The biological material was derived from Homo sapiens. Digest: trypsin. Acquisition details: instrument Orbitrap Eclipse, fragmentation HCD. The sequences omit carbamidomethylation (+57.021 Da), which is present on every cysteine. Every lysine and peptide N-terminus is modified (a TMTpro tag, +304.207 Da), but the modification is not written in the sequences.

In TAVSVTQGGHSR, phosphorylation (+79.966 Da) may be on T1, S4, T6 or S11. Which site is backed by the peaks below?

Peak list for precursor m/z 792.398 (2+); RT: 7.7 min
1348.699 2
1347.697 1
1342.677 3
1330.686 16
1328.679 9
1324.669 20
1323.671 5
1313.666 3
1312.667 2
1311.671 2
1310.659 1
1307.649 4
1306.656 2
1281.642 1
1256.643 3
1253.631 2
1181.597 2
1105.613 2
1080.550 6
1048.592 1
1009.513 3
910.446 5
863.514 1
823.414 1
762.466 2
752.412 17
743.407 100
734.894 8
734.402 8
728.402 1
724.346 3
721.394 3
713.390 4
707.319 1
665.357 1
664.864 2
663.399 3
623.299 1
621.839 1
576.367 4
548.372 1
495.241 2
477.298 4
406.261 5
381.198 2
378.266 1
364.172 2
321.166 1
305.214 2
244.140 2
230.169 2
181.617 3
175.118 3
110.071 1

The location is S11: TAVSVTQGGHS[+79.9663]R. Take b10²⁺ at 621.839, b6 at 863.514 and b9 at 1105.613: this evidence fits S11 and not T6. When tested against b4 at 663.399, b5 at 762.466 and b9 at 1105.613, the placement at S11 holds and the placement at S4 does not. It is S11, and not T1, that fits b1 at 406.261, b2 at 477.298 and b3 at 576.367.

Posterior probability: 0.99
Fragment matches:
H immonium: 110.071
y1: 175.118
y2-H3PO4: 244.140
tag ion: 305.214
a1: 378.266
y3-H3PO4: 381.198
b1: 406.261
b2: 477.298
y5-H3PO4: 495.241
a3: 548.372
b3: 576.367
b10²⁺: 621.839
y6-H3PO4: 623.299
b4: 663.399
y7-H3PO4: 724.346
precursor-H3PO4²⁺: 743.407
b5: 762.466
y8-H3PO4: 823.414
b6: 863.514
y9-H3PO4: 910.446
y10-H3PO4: 1009.513
b8: 1048.592
y11-H3PO4: 1080.550
b9: 1105.613